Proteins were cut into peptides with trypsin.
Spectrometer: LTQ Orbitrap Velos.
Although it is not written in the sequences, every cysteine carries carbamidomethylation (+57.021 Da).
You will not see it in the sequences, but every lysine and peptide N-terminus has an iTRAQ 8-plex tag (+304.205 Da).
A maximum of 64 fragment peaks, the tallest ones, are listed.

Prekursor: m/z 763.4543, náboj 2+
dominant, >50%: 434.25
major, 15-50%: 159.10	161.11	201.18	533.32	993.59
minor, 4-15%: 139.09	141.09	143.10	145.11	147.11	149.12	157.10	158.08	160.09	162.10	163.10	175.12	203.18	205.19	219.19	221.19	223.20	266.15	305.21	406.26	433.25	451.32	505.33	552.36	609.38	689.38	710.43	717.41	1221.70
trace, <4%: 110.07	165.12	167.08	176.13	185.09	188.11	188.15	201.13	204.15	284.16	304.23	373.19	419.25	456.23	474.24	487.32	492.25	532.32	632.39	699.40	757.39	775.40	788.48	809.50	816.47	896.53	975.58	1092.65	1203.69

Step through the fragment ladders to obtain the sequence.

The 2+ precursor at m/z 763.4543 corresponds to a neutral mass of 1524.894 Da.

y-ion series, C-terminus onward, starting at 19.018 (water plus a proton):
y1 451.32: +432.30 = K(+304.21)
y2 552.36: +101.04 = T
y3 609.38: +57.02 = G
y4 710.43: +101.05 = T
y5 809.50: +99.07 = V
y6 896.53: +87.03 = S
y7 993.59: +97.06 = P
y8 1092.65: +99.06 = V
What remains between the final y ion and the whole peptide (MH+)? 433.25 = E with the terminal +304.21

b ladder, read from the N-terminal end, beginning with a proton (1.007):
b1 434.25: +433.24 = E with the terminal +304.21
b2 533.32: +99.07 = V
b4 717.41: +184.09 = a gap that may be P + S (this step gives no order)
b5 816.47: +99.06 = V

The assignment is EVPSVTGTK, and calculation gives its mass as 1524.897 Da.

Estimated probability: 0.99
Fragment annotation: 451.32 -> y1 | 552.36 -> y2 | 609.38 -> y3 | 710.43 -> y4 | 809.50 -> y5 | 896.53 -> y6 | 993.59 -> y7 | 1092.65 -> y8 | 434.25 -> b1 | 533.32 -> b2 | 717.41 -> b4 | 816.47 -> b5 | 975.58 -> y7-H2O | 699.40 -> b4-H2O | 406.26 -> a1 | 505.33 -> a2 | 788.48 -> a5 | 157.10 -> int. PS-CO | 167.08 -> int. PS-H2O | 185.09 -> int. PS | 266.15 -> int. VPS-H2O | 284.16 -> int. VPS | 305.21 -> tag ion